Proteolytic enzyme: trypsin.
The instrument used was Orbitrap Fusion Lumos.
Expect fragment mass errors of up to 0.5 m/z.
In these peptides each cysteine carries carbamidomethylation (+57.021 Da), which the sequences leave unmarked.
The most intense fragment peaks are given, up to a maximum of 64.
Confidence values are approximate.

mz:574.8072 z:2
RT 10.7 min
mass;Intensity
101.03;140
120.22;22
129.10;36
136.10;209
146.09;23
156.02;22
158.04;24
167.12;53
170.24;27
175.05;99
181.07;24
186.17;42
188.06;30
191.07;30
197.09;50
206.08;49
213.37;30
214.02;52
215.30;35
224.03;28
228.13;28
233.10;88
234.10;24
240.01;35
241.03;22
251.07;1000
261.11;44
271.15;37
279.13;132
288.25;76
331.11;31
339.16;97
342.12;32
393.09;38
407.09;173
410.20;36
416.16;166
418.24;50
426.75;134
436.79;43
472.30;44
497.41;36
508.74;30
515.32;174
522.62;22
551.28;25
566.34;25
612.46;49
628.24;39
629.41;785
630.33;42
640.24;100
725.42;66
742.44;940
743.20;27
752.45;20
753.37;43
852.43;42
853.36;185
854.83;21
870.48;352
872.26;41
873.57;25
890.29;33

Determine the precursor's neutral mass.
1147.600 Da; that is (m/z − 1.00728) times 2.

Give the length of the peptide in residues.
9 residues.

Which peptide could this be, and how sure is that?
DYQLNVQLR, probability 0.99

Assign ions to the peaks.
Y immonium	136.10
y1-NH3	158.04
y1	175.05
a2	251.07
b2-H2O	261.11
y2-NH3	271.15
b2	279.13
y2	288.25
b3	407.09
y3	416.16
y4	515.32
y5	629.41
y5 13C	630.33
y6-NH3	725.42
y6	742.44
y7	870.48

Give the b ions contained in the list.
b2 and b3.